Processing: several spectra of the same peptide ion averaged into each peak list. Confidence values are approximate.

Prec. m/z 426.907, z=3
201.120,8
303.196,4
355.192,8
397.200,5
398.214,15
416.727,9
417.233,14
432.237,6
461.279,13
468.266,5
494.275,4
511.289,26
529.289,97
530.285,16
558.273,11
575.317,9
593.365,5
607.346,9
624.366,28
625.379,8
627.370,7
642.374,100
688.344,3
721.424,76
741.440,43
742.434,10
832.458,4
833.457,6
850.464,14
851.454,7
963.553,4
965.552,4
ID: LSDLEPLIHNK
ID confidence: high, 99%
Modified residues: none
Elemental formula: C57H95N15O18
Explained intensity: 46%
Cleavages seen: 7 of 10
Order not fixed by the main ion series: L1-S2, H9-K11
Explained peaks: 201.120 is b2 | 398.214 is y3 | 416.727 is y7-18^2 | 417.233 is y7-17^2 | 461.279 is int. PLIH | 494.275 is y4-17 | 511.289 is y4 | 558.273 is b5 | 575.317 is int. PLIHN | 607.346 is y5-17 | 624.366 is y5 | 625.379 is y5 M+1 | 721.424 is y6 | 832.458 is y7-18 | 833.457 is y7-17 | 850.464 is y7 | 851.454 is y7 M+1 | 963.553 is y8

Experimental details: The sample was prepared from Zea mays. Dissociation method: CID.